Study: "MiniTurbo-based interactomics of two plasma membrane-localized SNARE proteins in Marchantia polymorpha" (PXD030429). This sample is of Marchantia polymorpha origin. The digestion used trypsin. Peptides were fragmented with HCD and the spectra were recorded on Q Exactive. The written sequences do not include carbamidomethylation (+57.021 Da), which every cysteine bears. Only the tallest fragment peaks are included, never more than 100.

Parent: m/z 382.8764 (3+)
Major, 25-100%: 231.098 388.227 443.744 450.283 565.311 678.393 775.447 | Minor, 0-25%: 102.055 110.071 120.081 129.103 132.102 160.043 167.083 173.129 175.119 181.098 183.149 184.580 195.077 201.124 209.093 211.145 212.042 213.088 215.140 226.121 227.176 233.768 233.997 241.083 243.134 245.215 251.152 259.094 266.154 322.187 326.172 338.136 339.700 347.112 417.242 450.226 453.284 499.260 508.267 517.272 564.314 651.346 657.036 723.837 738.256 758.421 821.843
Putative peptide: IEEPLDKFR (confidence 0.99)
Mods: none
Molecular formula: C52H83N13O16
Monoisotopic mass: 1145.6081 Da
Intensity explained: 76%
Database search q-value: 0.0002
Species: Marchantia polymorpha
Explained peaks: 102.055 is immonium E, 120.081 is immonium F, 175.119 is y1, 183.149 is internal PL-CO, 211.145 is internal PL, 215.140 is a2, 231.098 is internal EE-CO, 241.083 is internal EE-H2O, 243.134 is b2, 259.094 is internal EE, 322.187 is y2, 326.172 is internal PLD, 339.700 is y5²⁺, 388.227 is y6²⁺, 443.744 is y7-H2O²⁺, 450.283 is y3, 508.267 is y8-H2O²⁺, 517.272 is y8²⁺, 565.311 is y4, 678.393 is y5, 758.421 is y6-NH3, 775.447 is y6